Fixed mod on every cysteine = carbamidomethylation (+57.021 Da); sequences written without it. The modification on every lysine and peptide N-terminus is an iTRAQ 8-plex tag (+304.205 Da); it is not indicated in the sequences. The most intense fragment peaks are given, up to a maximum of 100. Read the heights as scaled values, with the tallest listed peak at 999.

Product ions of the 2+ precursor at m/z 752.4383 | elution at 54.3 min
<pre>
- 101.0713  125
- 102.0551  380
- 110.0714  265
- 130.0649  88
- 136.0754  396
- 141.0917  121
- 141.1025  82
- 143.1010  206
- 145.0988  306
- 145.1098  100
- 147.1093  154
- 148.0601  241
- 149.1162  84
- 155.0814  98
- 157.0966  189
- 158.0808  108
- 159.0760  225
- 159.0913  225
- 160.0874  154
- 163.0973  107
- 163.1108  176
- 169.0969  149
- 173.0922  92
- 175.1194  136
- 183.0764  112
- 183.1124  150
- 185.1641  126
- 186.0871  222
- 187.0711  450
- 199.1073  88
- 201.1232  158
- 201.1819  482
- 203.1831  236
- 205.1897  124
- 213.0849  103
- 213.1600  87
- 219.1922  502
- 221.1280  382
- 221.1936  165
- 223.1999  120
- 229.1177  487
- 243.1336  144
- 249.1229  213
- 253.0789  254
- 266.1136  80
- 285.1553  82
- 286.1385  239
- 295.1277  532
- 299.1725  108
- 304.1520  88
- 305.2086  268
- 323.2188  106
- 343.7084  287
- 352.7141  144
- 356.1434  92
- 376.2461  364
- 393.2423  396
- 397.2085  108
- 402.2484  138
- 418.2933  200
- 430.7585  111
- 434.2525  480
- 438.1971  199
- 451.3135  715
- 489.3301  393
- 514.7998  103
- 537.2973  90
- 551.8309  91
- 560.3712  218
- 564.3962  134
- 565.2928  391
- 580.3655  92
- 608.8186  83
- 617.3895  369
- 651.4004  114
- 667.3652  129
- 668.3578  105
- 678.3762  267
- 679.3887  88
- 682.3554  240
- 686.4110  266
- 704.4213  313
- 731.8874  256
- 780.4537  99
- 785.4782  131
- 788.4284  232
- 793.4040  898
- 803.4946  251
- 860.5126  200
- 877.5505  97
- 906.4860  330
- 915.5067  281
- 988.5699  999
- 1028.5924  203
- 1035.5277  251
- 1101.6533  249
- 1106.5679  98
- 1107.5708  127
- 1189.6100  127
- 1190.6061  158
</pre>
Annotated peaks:
mz,ion
304.1520,y3
376.2461,b1
489.3301,b2
617.3895,b3
704.4213,b4
803.4946,b5
860.5126,b6
988.5699,b7
1101.6533,b8
229.1177,y2-H2O
286.1385,y3-H2O
686.4110,b4-H2O
785.4782,b5-H2O
101.0713,Imm-Q
102.0551,Imm-E
Likeliest peptide: ALQSVGQIVGEV - confident
Calculated monoisotopic mass: 1502.8611 Da
Explained intensity: 22%
Backbone bonds with an ion: 9 of 11
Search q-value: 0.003
Taxon: Penaeus vannamei

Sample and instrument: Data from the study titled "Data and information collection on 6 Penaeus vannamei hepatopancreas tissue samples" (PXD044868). Species: Penaeus vannamei. Experimental condition: material: hepatopancreas; treatment: white spot syndrome virus infection; time: 12 h post infection. The enzyme used for digestion was trypsin. Mass spectrometer used: Q Exactive HF.